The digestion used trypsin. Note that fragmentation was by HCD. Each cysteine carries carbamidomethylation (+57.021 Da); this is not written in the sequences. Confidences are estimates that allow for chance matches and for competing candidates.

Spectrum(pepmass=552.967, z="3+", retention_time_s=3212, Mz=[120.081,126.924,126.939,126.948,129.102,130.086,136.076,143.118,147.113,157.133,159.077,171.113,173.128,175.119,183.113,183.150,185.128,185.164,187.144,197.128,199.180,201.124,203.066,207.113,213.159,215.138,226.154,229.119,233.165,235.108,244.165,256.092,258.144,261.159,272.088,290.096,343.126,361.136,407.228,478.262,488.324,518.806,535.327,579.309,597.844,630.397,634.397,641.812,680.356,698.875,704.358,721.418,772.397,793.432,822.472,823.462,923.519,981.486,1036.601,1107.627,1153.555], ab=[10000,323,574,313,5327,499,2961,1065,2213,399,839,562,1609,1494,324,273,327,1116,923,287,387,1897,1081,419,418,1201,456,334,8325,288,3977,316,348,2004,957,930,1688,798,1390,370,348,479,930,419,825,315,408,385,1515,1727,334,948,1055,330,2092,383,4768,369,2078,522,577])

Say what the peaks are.
120.081 (imm(F)); 129.102 (y1-H2O); 130.086 (y1-NH3); 136.076 (imm(Y)); 147.113 (y1); 157.133 (int. AL-CO); 159.077 (int. SA); 185.128 (int. AL); 187.144 (int. LT-CO); 197.128 (int. LT-H2O); 203.066 (int. SD); 207.113 (int. FS-CO); 215.138 (int. LT); 226.154 (y2-H2O); 233.165 (a2); 235.108 (int. FS); 244.165 (y2); 261.159 (b2); 272.088 (int. SDS-H2O); 290.096 (int. SDS); 361.136 (int. SDSA); 407.228 (y3); 478.262 (int. SVKY); 518.806 (y9++); 535.327 (y4); 597.844 (y11++); 634.397 (y5); 698.875 (y13++); 721.418 (y6); 772.397 (y14++); 822.472 (y7); 923.519 (y8); 1036.601 (y9); 1107.627 (y10)

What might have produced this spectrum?
- LFSDSALTTSVKYPK	near certain, 99%

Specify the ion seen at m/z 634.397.
The m/z 634.397 peak is y5, meaning the last 5 residues (VKYPK), charge 1+.

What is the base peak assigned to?
The signal at m/z 120.081 corresponds to imm(F), namely the immonium ion of phenylalanine.

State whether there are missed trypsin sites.
The count is 1, after K12.